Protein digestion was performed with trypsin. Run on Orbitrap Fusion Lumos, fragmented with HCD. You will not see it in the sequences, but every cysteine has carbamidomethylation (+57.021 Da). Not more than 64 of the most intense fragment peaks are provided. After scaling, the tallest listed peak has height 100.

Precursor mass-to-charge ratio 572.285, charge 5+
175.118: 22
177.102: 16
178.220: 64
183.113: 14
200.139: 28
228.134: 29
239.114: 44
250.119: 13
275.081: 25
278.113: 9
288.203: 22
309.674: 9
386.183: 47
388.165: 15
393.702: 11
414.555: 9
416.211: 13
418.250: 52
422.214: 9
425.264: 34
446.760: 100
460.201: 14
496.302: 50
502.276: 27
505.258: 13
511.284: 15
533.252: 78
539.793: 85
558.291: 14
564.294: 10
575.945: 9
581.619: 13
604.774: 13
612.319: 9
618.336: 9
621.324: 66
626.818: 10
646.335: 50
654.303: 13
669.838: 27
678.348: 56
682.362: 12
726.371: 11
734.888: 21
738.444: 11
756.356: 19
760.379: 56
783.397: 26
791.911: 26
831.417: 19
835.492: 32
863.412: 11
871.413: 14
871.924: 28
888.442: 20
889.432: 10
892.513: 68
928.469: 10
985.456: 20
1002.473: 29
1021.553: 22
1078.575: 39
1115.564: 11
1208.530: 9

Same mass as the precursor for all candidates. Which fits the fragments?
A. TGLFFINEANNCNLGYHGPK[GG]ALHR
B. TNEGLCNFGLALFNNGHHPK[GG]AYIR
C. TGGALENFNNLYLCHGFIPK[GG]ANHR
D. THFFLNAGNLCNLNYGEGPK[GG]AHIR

Answer: D

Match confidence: 99%
Matched peaks:
mz,ion
175.118,y1
288.203,y2
425.264,y3
496.302,y4
738.444,y5
835.492,y6
418.250,y6 2+
892.513,y7
446.760,y7 2+
1021.553,y8
511.284,y8 2+
1078.575,y9
539.793,y9 2+
621.324,y10 2+
414.555,y10 3+
678.348,y11 2+
734.888,y12 2+
791.911,y13 2+
871.924,y14 2+
581.619,y14 3+
928.469,y15 2+
239.114,b2
386.183,b3
533.252,b4
646.335,b5
760.379,b6
831.417,b7
416.211,b7 2+
888.442,b8
1002.473,b9
1115.564,b10
558.291,b10 2+
502.276,y8-H2O 2+
612.319,y10-H2O 2+
669.838,y11-NH3 2+
726.371,y12-NH3 2+
783.397,y13-NH3 2+
863.412,y14-NH3 2+
871.413,b8-NH3
985.456,b9-NH3
505.258,a4
200.139,int(LN-CO)
228.134,int(LN)
250.119,int(NY-CO)
275.081,int(CN)
278.113,int(NY)
388.165,int(NLC)